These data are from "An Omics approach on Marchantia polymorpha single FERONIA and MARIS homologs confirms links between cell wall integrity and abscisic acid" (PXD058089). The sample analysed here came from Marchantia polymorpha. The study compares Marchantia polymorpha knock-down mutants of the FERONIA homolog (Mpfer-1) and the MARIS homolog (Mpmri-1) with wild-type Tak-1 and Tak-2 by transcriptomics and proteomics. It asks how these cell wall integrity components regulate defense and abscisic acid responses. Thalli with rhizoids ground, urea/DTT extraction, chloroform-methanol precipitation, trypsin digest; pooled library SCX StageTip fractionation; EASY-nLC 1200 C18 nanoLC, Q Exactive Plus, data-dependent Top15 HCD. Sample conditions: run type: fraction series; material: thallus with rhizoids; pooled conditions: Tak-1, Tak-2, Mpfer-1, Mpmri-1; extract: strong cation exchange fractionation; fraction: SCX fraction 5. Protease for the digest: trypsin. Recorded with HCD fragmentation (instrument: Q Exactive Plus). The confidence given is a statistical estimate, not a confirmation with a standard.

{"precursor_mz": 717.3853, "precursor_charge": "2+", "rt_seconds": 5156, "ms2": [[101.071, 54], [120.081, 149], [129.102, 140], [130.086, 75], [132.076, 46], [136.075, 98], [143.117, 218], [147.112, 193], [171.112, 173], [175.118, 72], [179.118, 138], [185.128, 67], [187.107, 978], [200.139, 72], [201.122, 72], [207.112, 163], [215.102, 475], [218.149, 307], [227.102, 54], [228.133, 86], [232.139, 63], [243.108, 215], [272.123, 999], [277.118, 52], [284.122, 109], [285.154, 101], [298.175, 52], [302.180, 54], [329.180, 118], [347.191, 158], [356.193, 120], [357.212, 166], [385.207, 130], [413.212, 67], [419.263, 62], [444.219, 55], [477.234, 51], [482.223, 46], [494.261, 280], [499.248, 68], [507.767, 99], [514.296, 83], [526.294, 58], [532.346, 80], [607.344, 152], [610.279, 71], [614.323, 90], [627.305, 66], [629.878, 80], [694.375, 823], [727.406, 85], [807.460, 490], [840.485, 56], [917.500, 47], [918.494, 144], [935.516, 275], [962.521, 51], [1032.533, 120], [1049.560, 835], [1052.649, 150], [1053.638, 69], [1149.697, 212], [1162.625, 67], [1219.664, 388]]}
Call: DVGLNQISLFEAK
Conf.: very high, 99%
Precursor error: -0.1 ppm; Intensity explained: 80%; Backbone bonds with an ion: 11 of 12; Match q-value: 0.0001; Protein: 1,3-beta-glucan synthase (Mp_3g24830, A0AAF6B4H1); Taxon: Marchantia polymorpha; Observed mass: 1432.756 Da
Matched peaks:
147.112 y1
218.149 y2
347.191 y3
494.261 y4
607.344 y5
694.375 y6
807.460 y7
935.516 y8
1049.560 y9
1219.664 y11
215.102 b2
272.123 b3
385.207 b4
499.248 b5
627.305 b6
129.102 y1-H2O
130.086 y1-NH3
200.139 y2-H2O
201.122 y2-NH3
329.180 y3-H2O
477.234 y4-NH3
917.500 y8-H2O
918.494 y8-NH3
1032.533 y9-NH3
482.223 b5-NH3
610.279 b6-NH3
187.107 a2
357.212 a4
143.117 internal GL-CO
171.112 internal GL
228.133 internal LN
243.108 internal NQ
277.118 internal FE
285.154 internal GLN
356.193 internal LNQ
413.212 internal GLNQ
101.071 immonium Q
120.081 immonium F